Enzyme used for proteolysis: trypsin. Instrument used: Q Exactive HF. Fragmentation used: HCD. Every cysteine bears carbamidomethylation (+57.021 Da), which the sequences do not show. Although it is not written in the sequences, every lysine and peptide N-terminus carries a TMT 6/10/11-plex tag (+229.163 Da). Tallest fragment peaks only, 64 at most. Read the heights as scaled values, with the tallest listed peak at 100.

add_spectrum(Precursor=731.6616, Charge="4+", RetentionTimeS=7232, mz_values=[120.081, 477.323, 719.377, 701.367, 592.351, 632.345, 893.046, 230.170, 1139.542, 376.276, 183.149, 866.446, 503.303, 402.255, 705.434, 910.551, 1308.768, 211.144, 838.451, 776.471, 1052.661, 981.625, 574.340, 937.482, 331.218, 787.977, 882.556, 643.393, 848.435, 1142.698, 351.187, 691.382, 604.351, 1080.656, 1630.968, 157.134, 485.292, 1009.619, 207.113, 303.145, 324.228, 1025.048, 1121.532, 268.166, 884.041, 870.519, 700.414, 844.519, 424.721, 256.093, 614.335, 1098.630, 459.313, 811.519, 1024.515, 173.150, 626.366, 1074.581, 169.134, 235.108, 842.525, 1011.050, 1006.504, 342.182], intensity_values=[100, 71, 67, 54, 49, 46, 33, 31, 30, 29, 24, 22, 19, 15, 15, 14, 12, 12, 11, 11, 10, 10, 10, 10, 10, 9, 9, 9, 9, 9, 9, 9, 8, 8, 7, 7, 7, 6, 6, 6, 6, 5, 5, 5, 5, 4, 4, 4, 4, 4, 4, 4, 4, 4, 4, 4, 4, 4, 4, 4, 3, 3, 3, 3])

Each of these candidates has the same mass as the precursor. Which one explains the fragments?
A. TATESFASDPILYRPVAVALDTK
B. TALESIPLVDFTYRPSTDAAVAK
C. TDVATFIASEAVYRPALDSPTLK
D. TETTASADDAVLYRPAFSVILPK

A, TATESFASDPILYRPVAVALDTK. b and y ion matches: 20 for A, 3 for B, 2 for C and 4 for D.

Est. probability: 99%
Interpreted peaks: 376.276 y1 | 477.323 y2 | 592.351 y3 | 705.434 y4 | 776.471 y5 | 1142.698 y9 | 787.977 y12 2+ | 844.519 y13 2+ | 893.046 y14 2+ | 331.218 b1 | 402.255 b2 | 503.303 b3 | 632.345 b4 | 719.377 b5 | 866.446 b6 | 937.482 b7 | 1024.515 b8 | 1139.542 b9 | 1025.048 b17 2+ | 1074.581 b18 2+ | 459.313 y2-H2O | 574.340 y3-H2O | 884.041 y14-H2O 2+ | 485.292 b3-H2O | 614.335 b4-H2O | 701.367 b5-H2O | 848.435 b6-H2O | 1006.504 b8-H2O | 1121.532 b9-H2O | 604.351 a4 | 691.382 a5 | 838.451 a6 | 183.149 internal PI-CO | 207.113 internal SF-CO | 211.144 internal PI | 235.108 internal SF | 268.166 internal PVA | 324.228 internal PIL | 643.393 internal PILYR | 120.081 immonium F | 230.170 cleaved tag